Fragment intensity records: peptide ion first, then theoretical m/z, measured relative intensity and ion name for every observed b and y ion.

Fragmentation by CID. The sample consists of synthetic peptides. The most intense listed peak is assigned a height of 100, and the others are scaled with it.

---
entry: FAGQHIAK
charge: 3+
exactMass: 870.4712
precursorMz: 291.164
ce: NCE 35
ms2:
  - [147.113, 4, "y(1)"]
  - [218.150, 4, "y(2)"]
  - [219.113, 22, "b(2)"]
  - [234.650, 1, "y(4)++"]
  - [271.130, 4, "b(5)++"]
  - [276.134, 3, "b(3)"]
  - [327.190, 100, "y(6)++"]
  - [327.672, 24, "b(6)++"]
  - [331.234, 3, "y(3)"]
  - [362.709, 72, "y(7)++"]
  - [363.190, 30, "b(7)++"]
  - [468.293, 3, "y(4)"]

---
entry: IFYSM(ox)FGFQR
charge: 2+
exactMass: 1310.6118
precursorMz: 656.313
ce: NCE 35
ms2:
  - [261.160, 24, "b(2)"]
  - [303.178, 10, "y(2)"]
  - [327.672, 4, "y(5)++"]
  - [401.189, 14, "y(6)++"]
  - [424.223, 14, "b(3)"]
  - [444.705, 2, "y(7)++"]
  - [450.246, 16, "y(3)"]
  - [507.267, 35, "y(4)"]
  - [511.255, 8, "b(4)"]
  - [526.237, 92, "y(8)++"]
  - [599.771, 31, "y(9)++"]
  - [801.371, 18, "y(6)"]
  - [805.359, 14, "b(6)"]
  - [862.380, 10, "b(7)"]
  - [888.403, 61, "y(7)"]
  - [1009.449, 10, "b(8)"]
  - [1051.467, 100, "y(8)"]
  - [1137.507, 6, "b(9)"]
  - [1198.535, 4, "y(9)"]

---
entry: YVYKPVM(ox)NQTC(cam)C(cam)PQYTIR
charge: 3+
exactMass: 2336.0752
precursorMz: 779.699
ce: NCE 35
ms2:
  - [263.139, 11, "b(2)"]
  - [288.203, 4, "y(2)"]
  - [326.179, 2, "b(5)++"]
  - [389.251, 40, "y(3)"]
  - [426.202, 8, "b(3)"]
  - [449.231, 1, "b(7)++"]
  - [469.232, 12, "y(7)++"]
  - [506.252, 4, "b(8)++"]
  - [549.247, 17, "y(8)++"]
  - [552.314, 21, "y(4)"]
  - [554.297, 8, "b(4)"]
  - [570.281, 18, "b(9)++"]
  - [599.771, 13, "y(9)++"]
  - [620.805, 30, "b(10)++"]
  - [651.350, 3, "b(5)"]
  - [663.800, 7, "y(10)++"]
  - [680.373, 7, "y(5)"]
  - [700.820, 15, "b(11)++"]
  - [720.822, 16, "y(11)++"]
  - [750.419, 14, "b(6)"]
  - [794.339, 4, "y(12)++"]
  - [829.362, 4, "b(13)++"]
  - [843.873, 1, "y(13)++"]
  - [892.400, 38, "y(14)++"]
  - [893.391, 20, "b(14)++"]
  - [897.454, 14, "b(7)"]
  - [937.456, 52, "y(7)"]
  - [956.447, 21, "y(15)++"]
  - [974.923, 26, "b(15)++"]
  - [1011.497, 9, "b(8)"]
  - [1025.447, 8, "b(16)++"]
  - [1037.979, 100, "y(16)++"]
  - [1081.989, 11, "b(17)++"]
  - [1087.513, 4, "y(17)++"]
  - [1097.487, 43, "y(8)"]
  - [1139.555, 10, "b(9)"]
  - [1198.534, 25, "y(9)"]
  - [1240.603, 7, "b(10)"]
  - [1400.634, 4, "b(11)"]
  - [1560.664, 3, "b(12)"]

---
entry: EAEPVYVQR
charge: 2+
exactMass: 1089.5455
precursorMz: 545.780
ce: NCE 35
ms2:
  - [175.119, 13, "y(1)"]
  - [201.087, 6, "b(2)"]
  - [283.158, 3, "y(4)++"]
  - [303.178, 42, "y(2)"]
  - [330.130, 18, "b(3)"]
  - [332.692, 2, "y(5)++"]
  - [381.219, 78, "y(6)++"]
  - [402.246, 72, "y(3)"]
  - [427.182, 3, "b(4)"]
  - [445.740, 26, "y(7)++"]
  - [481.259, 12, "y(8)++"]
  - [526.251, 7, "b(5)"]
  - [565.309, 76, "y(4)"]
  - [664.378, 7, "y(5)"]
  - [689.314, 6, "b(6)"]
  - [761.430, 100, "y(6)"]
  - [788.383, 5, "b(7)"]
  - [890.473, 10, "y(7)"]
  - [916.441, 5, "b(8)"]
  - [961.510, 2, "y(8)"]

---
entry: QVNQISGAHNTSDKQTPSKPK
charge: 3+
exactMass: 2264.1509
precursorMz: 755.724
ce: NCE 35
ms2:
  - [228.134, 2, "b(2)"]
  - [244.166, 7, "y(2)"]
  - [342.177, 5, "b(3)"]
  - [393.229, 6, "y(7)++"]
  - [457.277, 14, "y(8)++"]
  - [459.293, 1, "y(4)"]
  - [470.236, 3, "b(4)"]
  - [514.790, 2, "y(9)++"]
  - [525.260, 8, "b(10)++"]
  - [556.345, 14, "y(5)"]
  - [558.306, 3, "y(10)++"]
  - [583.320, 5, "b(5)"]
  - [608.830, 3, "y(11)++"]
  - [657.393, 18, "y(6)"]
  - [665.852, 11, "y(12)++"]
  - [670.352, 5, "b(6)"]
  - [676.813, 8, "b(13)++"]
  - [727.373, 6, "b(7)"]
  - [734.381, 25, "y(13)++"]
  - [769.900, 5, "y(14)++"]
  - [785.452, 12, "y(7)"]
  - [798.410, 23, "b(8)"]
  - [804.890, 2, "b(15)++"]
  - [841.926, 100, "y(16)++"]
  - [855.414, 3, "b(16)++"]
  - [898.469, 28, "y(17)++"]
  - [913.547, 6, "y(8)"]
  - [935.469, 5, "b(9)"]
  - [962.498, 11, "y(18)++"]
  - [1011.504, 10, "b(19)++"]
  - [1019.519, 62, "y(19)++"]
  - [1028.573, 12, "y(9)"]
  - [1069.053, 3, "y(20)++"]
  - [1150.560, 2, "b(11)"]
  - [1237.592, 1, "b(12)"]
  - [1352.619, 2, "b(13)"]

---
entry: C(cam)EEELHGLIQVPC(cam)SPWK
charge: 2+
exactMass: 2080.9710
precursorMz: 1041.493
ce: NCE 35
ms2:
  - [419.123, 2, "b(3)"]
  - [430.245, 6, "y(3)"]
  - [517.277, 4, "y(4)"]
  - [548.166, 3, "b(4)"]
  - [642.842, 2, "y(11)++"]
  - [661.250, 3, "b(5)"]
  - [677.308, 3, "y(5)"]
  - [711.372, 6, "y(12)++"]
  - [767.914, 2, "y(13)++"]
  - [774.360, 100, "y(6)"]
  - [798.309, 19, "b(6)"]
  - [832.435, 3, "y(14)++"]
  - [855.330, 9, "b(7)"]
  - [873.429, 19, "y(7)"]
  - [896.956, 7, "y(15)++"]
  - [961.477, 1, "y(16)++"]
  - [968.414, 23, "b(8)"]
  - [1001.487, 24, "y(8)"]
  - [1081.498, 23, "b(9)"]
  - [1114.571, 24, "y(9)"]
  - [1209.557, 21, "b(10)"]
  - [1227.655, 8, "y(10)"]
  - [1284.677, 47, "y(11)"]
  - [1308.625, 72, "b(11)"]
  - [1405.678, 2, "b(12)"]
  - [1421.736, 25, "y(12)"]
  - [1534.820, 6, "y(13)"]
  - [1565.709, 2, "b(13)"]
  - [1652.741, 5, "b(14)"]

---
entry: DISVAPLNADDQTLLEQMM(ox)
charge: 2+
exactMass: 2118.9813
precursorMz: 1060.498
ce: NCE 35
ms2:
  - [297.094, 4, "y(2)"]
  - [316.150, 1, "b(3)"]
  - [415.219, 10, "b(4)"]
  - [425.152, 27, "y(3)"]
  - [486.256, 40, "b(5)"]
  - [554.195, 29, "y(4)"]
  - [583.309, 7, "b(6)"]
  - [667.279, 65, "y(5)"]
  - [696.393, 18, "b(7)"]
  - [780.363, 28, "y(6)"]
  - [810.436, 13, "b(8)"]
  - [881.411, 45, "y(7)"]
  - [996.500, 28, "b(10)"]
  - [1009.469, 12, "y(8)"]
  - [1111.527, 5, "b(11)"]
  - [1124.496, 15, "y(9)"]
  - [1239.523, 41, "y(10)"]
  - [1310.560, 17, "y(11)"]
  - [1340.633, 21, "b(13)"]
  - [1424.603, 23, "y(12)"]
  - [1453.717, 58, "b(14)"]
  - [1537.687, 2, "y(13)"]
  - [1566.801, 52, "b(15)"]
  - [1634.740, 100, "y(14)"]
  - [1695.844, 36, "b(16)"]
  - [1705.777, 42, "y(15)"]
  - [1823.902, 17, "b(17)"]
  - [1954.943, 3, "b(18)"]

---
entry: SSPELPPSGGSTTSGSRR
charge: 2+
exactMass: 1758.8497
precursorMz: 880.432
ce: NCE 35
ms2:
  - [401.167, 5, "b(4)"]
  - [475.274, 1, "y(4)"]
  - [483.242, 2, "y(10)++"]
  - [514.251, 3, "b(5)"]
  - [526.758, 2, "y(11)++"]
  - [562.306, 5, "y(5)"]
  - [575.284, 7, "y(12)++"]
  - [623.810, 77, "y(13)++"]
  - [663.353, 2, "y(6)"]
  - [680.352, 100, "y(14)++"]
  - [708.356, 1, "b(7)"]
  - [744.874, 1, "y(15)++"]
  - [764.401, 2, "y(7)"]
  - [793.400, 32, "y(16)++"]
  - [795.388, 2, "b(8)"]
  - [836.916, 7, "y(17)++"]
  - [851.433, 3, "y(8)"]
  - [852.410, 5, "b(9)"]
  - [908.454, 2, "y(9)"]
  - [909.431, 2, "b(10)"]
  - [965.476, 2, "y(10)"]
  - [1052.508, 2, "y(11)"]
  - [1149.561, 6, "y(12)"]
  - [1246.613, 25, "y(13)"]
  - [1342.612, 4, "b(15)"]
  - [1585.745, 10, "b(17)"]

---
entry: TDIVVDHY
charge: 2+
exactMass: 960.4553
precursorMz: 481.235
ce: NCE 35
ms2:
  - [182.081, 100, "y(1)"]
  - [217.082, 25, "b(2)"]
  - [267.121, 1, "y(4)++"]
  - [316.656, 1, "y(5)++"]
  - [319.140, 5, "y(2)"]
  - [330.166, 32, "b(3)"]
  - [373.198, 13, "y(6)++"]
  - [390.698, 38, "b(7)++"]
  - [429.234, 30, "b(4)"]
  - [430.711, 7, "y(7)++"]
  - [434.167, 18, "y(3)"]
  - [528.303, 8, "b(5)"]
  - [533.235, 59, "y(4)"]
  - [632.304, 71, "y(5)"]
  - [643.330, 2, "b(6)"]
  - [745.388, 53, "y(6)"]
  - [780.389, 32, "b(7)"]
  - [860.415, 3, "y(7)"]

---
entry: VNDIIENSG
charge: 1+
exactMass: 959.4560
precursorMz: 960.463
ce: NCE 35
ms2:
  - [329.146, 6, "b(3)"]
  - [406.157, 3, "y(4)"]
  - [442.230, 17, "b(4)"]
  - [519.241, 22, "y(5)"]
  - [555.314, 53, "b(5)"]
  - [632.325, 5, "y(6)"]
  - [684.356, 54, "b(6)"]
  - [747.352, 8, "y(7)"]
  - [798.399, 67, "b(7)"]
  - [861.395, 1, "y(8)"]
  - [885.431, 100, "b(8)"]

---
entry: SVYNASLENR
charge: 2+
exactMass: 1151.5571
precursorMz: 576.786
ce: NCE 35
ms2:
  - [187.108, 8, "b(2)"]
  - [289.162, 11, "y(2)"]
  - [350.171, 8, "b(3)"]
  - [402.204, 1, "y(7)++"]
  - [418.204, 27, "y(3)"]
  - [464.214, 7, "b(4)"]
  - [483.736, 100, "y(8)++"]
  - [531.289, 18, "y(4)"]
  - [533.270, 4, "y(9)++"]
  - [535.251, 23, "b(5)"]
  - [618.321, 58, "y(5)"]
  - [622.283, 5, "b(6)"]
  - [689.358, 26, "y(6)"]
  - [735.367, 5, "b(7)"]
  - [803.401, 23, "y(7)"]
  - [864.410, 5, "b(8)"]
  - [966.464, 38, "y(8)"]
  - [978.453, 1, "b(9)"]